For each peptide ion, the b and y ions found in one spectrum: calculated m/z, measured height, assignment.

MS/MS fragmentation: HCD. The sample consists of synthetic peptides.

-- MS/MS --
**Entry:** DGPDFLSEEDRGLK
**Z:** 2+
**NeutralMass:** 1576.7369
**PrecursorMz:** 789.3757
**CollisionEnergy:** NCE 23
|Ion m/z|norm. int.|assignment|
|-----|-----|-----|
|147.113|5|y1|
|270.108|2|b3|
|317.218|2|y3|
|385.135|6|b4|
|473.319|9|y4|
|532.204|8|b5|
|588.346|3|y5|
|597.312|15|y10++|
|645.288|7|b6|
|659.781|2|b12++|
|703.352|13|y12++|
|716.323|2|b13++|
|717.389|4|y6|
|731.862|100|y13++|
|846.432|4|y7|
|933.464|15|y8|
|1046.548|8|y9|
|1105.432|3|b10|
|1193.616|3|y10|
|1431.639|3|b13|

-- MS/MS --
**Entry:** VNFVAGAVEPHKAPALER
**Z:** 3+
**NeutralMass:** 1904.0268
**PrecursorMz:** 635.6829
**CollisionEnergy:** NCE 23
|Ion m/z|norm. int.|assignment|
|-----|-----|-----|
|214.119|28|b2|
|361.187|25|b3|
|460.255|10|b4|
|461.267|3|y8++|
|509.793|5|y9++|
|531.293|6|b5|
|574.315|3|y10++|
|585.336|2|y5|
|623.849|6|y11++|
|656.373|2|y6|
|659.367|7|y12++|
|660.857|1|b13++|
|687.878|49|y13++|
|723.397|100|y14++|
|772.931|43|y15++|
|846.465|50|y16++|
|903.487|6|y17++|
|1018.579|2|y9|

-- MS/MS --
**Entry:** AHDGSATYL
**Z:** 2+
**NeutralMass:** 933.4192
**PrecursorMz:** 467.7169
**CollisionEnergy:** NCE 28
|Ion m/z|norm. int.|assignment|
|-----|-----|-----|
|132.102|79|y1|
|209.103|19|b2|
|295.165|60|y2|
|320.638|3|b7++|
|324.130|11|b3|
|381.152|6|b4|
|468.184|15|b5|
|539.221|29|b6|
|640.269|100|b7|
|803.332|38|b8|

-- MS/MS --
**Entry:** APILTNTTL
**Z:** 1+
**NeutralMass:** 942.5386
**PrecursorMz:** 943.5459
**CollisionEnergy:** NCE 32
|Ion m/z|norm. int.|assignment|
|-----|-----|-----|
|169.097|45|b2|
|233.150|12|y2|
|282.181|100|b3|
|395.265|60|b4|
|448.240|10|y4|
|496.313|39|b5|
|549.288|6|y5|
|610.356|24|b6|
|662.372|7|y6|
|711.404|15|b7|
|812.451|8|b8|
|872.509|8|y8|

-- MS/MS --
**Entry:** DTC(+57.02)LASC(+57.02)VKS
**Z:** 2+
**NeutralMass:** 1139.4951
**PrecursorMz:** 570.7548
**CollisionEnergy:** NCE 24
|Ion m/z|norm. int.|assignment|
|-----|-----|-----|
|106.050|4|y1|
|217.082|22|b2|
|234.145|37|y2|
|333.213|7|y3|
|377.113|41|b3|
|462.717|71|y8++|
|490.197|23|b4|
|493.244|15|y4|
|513.241|6|y9++|
|518.234|6|b9++|
|561.234|20|b5|
|580.276|60|y5|
|648.266|7|b6|
|651.313|100|y6|
|764.397|54|y7|
|808.296|3|b7|
|907.365|15|b8|
|924.428|44|y8|
|1035.460|2|b9|

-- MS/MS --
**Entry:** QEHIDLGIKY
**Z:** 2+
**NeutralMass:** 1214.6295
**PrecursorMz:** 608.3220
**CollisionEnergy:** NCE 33
|Ion m/z|norm. int.|assignment|
|-----|-----|-----|
|182.081|84|y1|
|258.108|8|b2|
|310.176|100|y2|
|395.167|29|b3|
|479.771|15|y8++|
|480.282|21|y4|
|508.251|12|b4|
|593.366|17|y5|
|623.278|18|b5|
|708.393|33|y6|
|736.362|16|b6|
|793.384|65|b7|
|821.477|11|y7|
|906.468|33|b8|
|958.536|19|y8|

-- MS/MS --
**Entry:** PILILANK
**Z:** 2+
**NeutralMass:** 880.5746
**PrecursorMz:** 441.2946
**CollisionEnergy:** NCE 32
|Ion m/z|norm. int.|assignment|
|-----|-----|-----|
|147.113|13|y1|
|211.144|79|b2|
|261.156|44|y2|
|324.228|38|b3|
|332.193|48|y3|
|437.312|13|b4|
|445.277|52|y4|
|550.396|5|b5|
|558.361|37|y5|
|621.433|2|b6|
|671.445|100|y6|
|784.529|27|y7|

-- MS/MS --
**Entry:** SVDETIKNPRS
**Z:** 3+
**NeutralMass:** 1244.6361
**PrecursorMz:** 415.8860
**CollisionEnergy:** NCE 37
|Ion m/z|norm. int.|assignment|
|-----|-----|-----|
|187.108|13|b2|
|262.151|2|y2|
|301.174|9|y5++|
|302.135|1|b3|
|357.716|5|y6++|
|359.204|39|y3|
|408.240|10|y7++|
|472.762|7|y8++|
|473.247|60|y4|
|530.275|14|y9++|
|579.809|1|y10++|
|601.342|100|y5|
|714.426|38|y6|
|815.473|31|y7|
|944.516|3|y8|
|1059.543|3|y9|

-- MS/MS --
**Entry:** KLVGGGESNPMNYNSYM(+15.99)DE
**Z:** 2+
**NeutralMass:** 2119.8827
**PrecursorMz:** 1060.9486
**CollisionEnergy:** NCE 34
|Ion m/z|norm. int.|assignment|
|-----|-----|-----|
|148.060|6|y1|
|242.186|8|b2|
|341.255|30|b3|
|398.276|6|b4|
|410.123|100|y3|
|421.722|2|b9++|
|455.298|8|b5|
|470.248|5|b10++|
|512.319|7|b6|
|535.769|2|b11++|
|573.186|20|y4|
|592.790|5|b12++|
|641.362|21|b7|
|660.218|8|y5|
|674.322|7|b13++|
|728.394|16|b8|
|774.261|6|y6|
|774.859|5|b15++|
|842.437|80|b9|
|937.324|4|y7|
|939.489|4|b10|
|1070.530|17|b11|
|1184.573|14|b12|
|1279.461|5|y10|
|1347.636|6|b13|
|1461.679|2|b14|

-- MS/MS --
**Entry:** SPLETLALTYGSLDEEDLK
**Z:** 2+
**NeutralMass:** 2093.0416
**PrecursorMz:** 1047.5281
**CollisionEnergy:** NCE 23
|Ion m/z|norm. int.|assignment|
|-----|-----|-----|
|147.113|7|y1|
|260.197|10|y2|
|298.176|10|b3|
|375.224|7|y3|
|427.219|13|b4|
|528.266|10|b5|
|633.309|10|y5|
|641.350|33|b6|
|712.388|63|b7|
|748.336|20|y6|
|825.472|57|b8|
|861.420|13|y7|
|926.519|30|b9|
|948.452|20|y8|
|1005.474|77|y9|
|1146.604|10|b11|
|1168.537|70|y10|
|1269.584|100|y11|
|1382.669|60|y12|
|1453.706|53|y13|
|1566.790|23|y14|
|1667.837|17|y15|